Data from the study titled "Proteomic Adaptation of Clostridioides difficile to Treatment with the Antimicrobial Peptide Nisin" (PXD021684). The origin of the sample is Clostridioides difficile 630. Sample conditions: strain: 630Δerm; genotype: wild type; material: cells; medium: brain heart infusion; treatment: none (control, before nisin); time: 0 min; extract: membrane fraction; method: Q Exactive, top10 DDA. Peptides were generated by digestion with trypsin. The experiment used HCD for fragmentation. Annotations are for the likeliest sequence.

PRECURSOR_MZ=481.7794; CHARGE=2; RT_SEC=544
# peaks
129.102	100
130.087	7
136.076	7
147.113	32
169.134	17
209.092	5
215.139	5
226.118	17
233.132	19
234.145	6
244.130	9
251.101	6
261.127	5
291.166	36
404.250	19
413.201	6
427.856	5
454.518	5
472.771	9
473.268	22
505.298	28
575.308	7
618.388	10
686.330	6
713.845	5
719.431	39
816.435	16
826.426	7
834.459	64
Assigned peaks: {"147.113": "y1", "234.145": "y2", "291.166": "y3", "404.250": "y4", "505.298": "y5", "618.388": "y6", "719.431": "y7", "834.459": "y8", "244.130": "b2", "129.102": "y1-H2O", "130.087": "y1-NH3", "226.118": "b2-H2O", "472.771": "prec-H2O²⁺", "473.268": "prec-NH3²⁺", "215.139": "TI internal"}
Possible sequences:
  KDTITIGSK | 0.99
PTMs: none
Error: -0.2 ppm
Share of listed intensity explained: 78%
Cleavages seen: 8 of 8
Protein match: ABC-type transport system, glycine betaine/carnitine/choline permease (opuCC, Q18A95)